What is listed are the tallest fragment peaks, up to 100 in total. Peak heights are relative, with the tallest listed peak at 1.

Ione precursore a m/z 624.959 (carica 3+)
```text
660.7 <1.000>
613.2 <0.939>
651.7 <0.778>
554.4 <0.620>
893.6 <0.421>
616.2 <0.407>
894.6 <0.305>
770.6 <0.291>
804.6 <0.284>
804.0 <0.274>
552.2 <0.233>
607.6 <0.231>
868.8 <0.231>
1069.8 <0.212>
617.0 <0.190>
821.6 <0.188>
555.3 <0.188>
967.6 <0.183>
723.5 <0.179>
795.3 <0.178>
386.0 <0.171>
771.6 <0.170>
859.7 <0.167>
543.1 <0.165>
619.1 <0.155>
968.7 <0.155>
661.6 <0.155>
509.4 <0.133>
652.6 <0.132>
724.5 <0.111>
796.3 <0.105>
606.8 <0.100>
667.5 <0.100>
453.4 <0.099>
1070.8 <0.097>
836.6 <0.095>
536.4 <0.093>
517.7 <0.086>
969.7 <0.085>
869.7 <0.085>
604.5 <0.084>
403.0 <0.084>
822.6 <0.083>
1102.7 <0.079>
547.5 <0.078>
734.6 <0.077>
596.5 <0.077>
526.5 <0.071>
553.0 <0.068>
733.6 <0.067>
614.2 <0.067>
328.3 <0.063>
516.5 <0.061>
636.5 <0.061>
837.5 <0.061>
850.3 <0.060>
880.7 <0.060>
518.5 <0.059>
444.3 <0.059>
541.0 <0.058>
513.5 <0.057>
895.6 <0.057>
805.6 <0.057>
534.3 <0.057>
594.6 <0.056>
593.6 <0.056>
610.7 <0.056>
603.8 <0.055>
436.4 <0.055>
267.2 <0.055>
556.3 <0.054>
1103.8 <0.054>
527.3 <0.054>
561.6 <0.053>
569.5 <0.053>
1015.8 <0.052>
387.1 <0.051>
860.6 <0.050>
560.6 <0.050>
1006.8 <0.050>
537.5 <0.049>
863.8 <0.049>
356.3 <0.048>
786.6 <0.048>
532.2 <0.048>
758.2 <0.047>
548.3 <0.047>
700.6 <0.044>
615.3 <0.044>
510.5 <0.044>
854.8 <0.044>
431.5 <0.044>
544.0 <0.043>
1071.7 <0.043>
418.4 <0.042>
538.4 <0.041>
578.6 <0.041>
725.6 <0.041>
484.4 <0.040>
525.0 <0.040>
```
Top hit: HETADIHTFSW(diox)GVANR (75%); alternatively something else (25%)
Neutral mass: 1871.855 Da
Assignments:
b_2: 267.2
b_7++ or y_10+++: 403.0
b_8++ or b_11+++: 453.4
y_5: 516.5
b_5-H2O or y_14+++: 536.4
b_5: 554.4
b_5 isotope: 555.3
y_11-H2O++: 651.7
y_11++: 660.7
b_6: 667.5
y_6: 734.6
y_14++: 804.0
y_7: 821.6
y_7 isotope: 822.6
y_15-H2O++: 859.7
y_15++: 868.8
y_9: 1069.8
y_9 isotope: 1070.8

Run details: Sample: Selaginella moellendorffii. The protease here was trypsin. Which instrument? Orbitrap Fusion Lumos. Fragment masses are of low resolution, good to about 0.5 m/z.